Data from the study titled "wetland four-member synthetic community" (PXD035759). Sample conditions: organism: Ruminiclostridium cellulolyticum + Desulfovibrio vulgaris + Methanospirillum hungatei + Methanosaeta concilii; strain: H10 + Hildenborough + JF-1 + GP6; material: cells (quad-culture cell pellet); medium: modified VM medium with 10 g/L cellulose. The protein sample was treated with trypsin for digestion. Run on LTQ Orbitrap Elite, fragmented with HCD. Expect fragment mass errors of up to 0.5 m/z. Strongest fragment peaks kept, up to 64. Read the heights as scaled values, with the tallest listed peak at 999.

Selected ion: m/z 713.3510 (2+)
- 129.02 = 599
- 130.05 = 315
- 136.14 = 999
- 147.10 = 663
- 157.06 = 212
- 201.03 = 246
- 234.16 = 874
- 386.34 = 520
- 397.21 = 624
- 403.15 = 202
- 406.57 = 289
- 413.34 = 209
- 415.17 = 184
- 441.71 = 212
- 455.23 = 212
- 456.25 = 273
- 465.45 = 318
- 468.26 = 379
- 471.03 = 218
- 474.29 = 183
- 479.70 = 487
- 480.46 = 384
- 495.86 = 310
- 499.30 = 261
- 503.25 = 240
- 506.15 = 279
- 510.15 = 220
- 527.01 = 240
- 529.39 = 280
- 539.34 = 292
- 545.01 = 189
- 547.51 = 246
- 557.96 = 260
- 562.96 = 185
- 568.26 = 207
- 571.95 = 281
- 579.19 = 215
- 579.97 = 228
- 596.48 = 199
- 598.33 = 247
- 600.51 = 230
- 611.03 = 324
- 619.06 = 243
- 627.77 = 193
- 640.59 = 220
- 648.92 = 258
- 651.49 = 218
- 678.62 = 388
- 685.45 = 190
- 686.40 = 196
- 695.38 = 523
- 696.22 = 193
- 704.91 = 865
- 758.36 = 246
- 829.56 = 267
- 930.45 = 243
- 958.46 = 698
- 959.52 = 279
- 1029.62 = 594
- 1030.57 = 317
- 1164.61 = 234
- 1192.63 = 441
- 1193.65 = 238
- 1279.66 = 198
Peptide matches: {"RNDIGTTAEAYSK": "99%"}
Mods: none
Molecular formula: C59H96N18O23
Theoretical neutral mass: 1424.6896 Da
Error: -1.5 ppm
Explained intensity: 45%
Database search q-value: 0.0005
Protein match: Orotidine 5'-phosphate decarboxylase (pyrF, B8I771)
Protein positions: 107-119
Organism: Ruminiclostridium cellulolyticum
Residues the ladder does not order: R1-D3, G5-T7
Peak labels:
129.02 → a1 or y1-H2O
136.14 → imm. Y
147.10 → y1
234.16 → y2
386.34 → b3
397.21 → y3
468.26 → y4
479.70 → b9^2+
499.30 → b4
539.34 → b5-NH3
758.36 → b7
829.56 → b8
930.45 → a9
958.46 → b9
959.52 → b9 isotope
1029.62 → b10
1030.57 → b10 isotope
1164.61 → a11
1192.63 → b11
1193.65 → b11 isotope
1279.66 → b12